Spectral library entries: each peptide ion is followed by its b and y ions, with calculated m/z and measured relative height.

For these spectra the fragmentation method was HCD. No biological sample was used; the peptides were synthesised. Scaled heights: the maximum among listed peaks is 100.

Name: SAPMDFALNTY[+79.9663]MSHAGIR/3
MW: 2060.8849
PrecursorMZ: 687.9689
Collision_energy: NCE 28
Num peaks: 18
159.076 28 b2
175.119 9 y1
345.224 22 y3
416.262 25 y4
553.320 12 y5
558.239 31 y9²⁺
615.260 47 y10²⁺
640.353 16 y6
671.802 47 y11²⁺
707.321 53 y12²⁺
771.393 28 y7
780.855 50 y13²⁺
838.369 100 y14²⁺
903.889 47 y15²⁺
952.415 53 y16²⁺
1014.423 25 y8
1115.470 16 y9
1229.513 44 y10

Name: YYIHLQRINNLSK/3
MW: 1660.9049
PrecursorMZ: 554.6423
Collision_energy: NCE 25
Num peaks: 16
147.113 7 y1
234.145 4 y2
327.134 29 b2
422.754 1 y7²⁺
440.218 1 b3
486.783 8 y8²⁺
543.325 19 y9²⁺
575.315 1 y5
577.277 4 b4
611.854 63 y10²⁺
658.349 10 b10²⁺
668.396 100 y11²⁺
690.361 3 b5
714.891 7 b11²⁺
749.928 27 y12²⁺
758.407 10 b12²⁺

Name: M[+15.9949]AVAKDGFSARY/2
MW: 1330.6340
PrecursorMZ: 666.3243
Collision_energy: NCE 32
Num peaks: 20
182.081 9 y1
219.080 57 b2
318.148 56 b3
338.182 3 y2
389.185 5 b4
409.219 4 y3
472.235 16 y8²⁺
496.251 9 y4
507.754 14 y9²⁺
557.288 16 y10²⁺
592.807 10 y11²⁺
632.307 3 b6
643.320 6 y5
700.341 77 y6
815.368 84 y7
836.397 2 b8
943.463 55 y8
1014.500 100 y9
1113.569 25 y10
1184.606 7 y11

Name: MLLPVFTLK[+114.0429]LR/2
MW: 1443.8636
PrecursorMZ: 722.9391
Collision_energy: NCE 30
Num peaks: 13
175.119 4 y1
245.132 63 b2
288.203 3 y2
358.216 12 b3
530.341 7 y3
544.335 54 y8²⁺
600.877 18 y9²⁺
643.425 8 y4
744.473 17 y5
891.541 38 y6
990.609 12 y7
1087.662 100 y8
1200.746 6 y9

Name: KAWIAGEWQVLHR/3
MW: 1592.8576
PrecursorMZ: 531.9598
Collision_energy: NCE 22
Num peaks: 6
419.738 25 y6²⁺
425.262 50 y3
524.330 50 y4
697.870 50 y11²⁺
733.389 100 y12²⁺
756.404 25 b7

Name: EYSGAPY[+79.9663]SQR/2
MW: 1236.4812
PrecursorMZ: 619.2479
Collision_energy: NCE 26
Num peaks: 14
175.119 1 y1
293.113 7 b2
365.650 45 y5²⁺
380.145 2 b3
390.210 2 y3
429.679 2 y7²⁺
473.195 8 y8²⁺
508.204 6 b5
554.727 2 y9²⁺
633.239 2 y4
730.292 100 y5
801.329 8 y6
858.351 15 y7
945.383 27 y8

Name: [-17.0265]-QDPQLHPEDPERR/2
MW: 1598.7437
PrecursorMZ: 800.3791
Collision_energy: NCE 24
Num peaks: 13
175.119 4 y1
331.220 5 y2
452.178 1 b4
518.252 2 y8²⁺
557.315 29 y4
672.342 2 y5
687.350 100 y11²⁺
702.321 6 b6
898.438 4 y7
928.416 2 b8
1043.443 20 b9
1269.538 3 b11
1425.639 1 b12

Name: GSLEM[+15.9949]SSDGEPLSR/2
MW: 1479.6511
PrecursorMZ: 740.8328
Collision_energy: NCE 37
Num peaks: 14
145.061 2 b2
175.119 15 y1
258.145 6 b3
262.151 14 y2
375.235 3 y3
387.187 6 b4
472.288 100 y4
601.330 6 y5
658.352 68 y6
773.379 25 y7
860.411 37 y8
947.443 63 y9
1094.478 13 y10
1223.521 4 y11

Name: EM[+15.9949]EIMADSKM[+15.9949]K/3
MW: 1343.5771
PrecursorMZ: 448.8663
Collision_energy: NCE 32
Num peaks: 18
147.113 16 y1
255.141 100 y4²⁺
277.085 14 b2
294.148 36 y2
312.655 14 y5²⁺
348.173 33 y6²⁺
406.128 11 b3
413.694 66 y7²⁺
422.243 11 y3
470.236 16 y8²⁺
509.275 39 y4
519.212 8 b4
534.757 16 y9²⁺
608.275 3 y10²⁺
624.302 45 y5
695.339 67 y6
826.380 41 y7
939.464 2 y8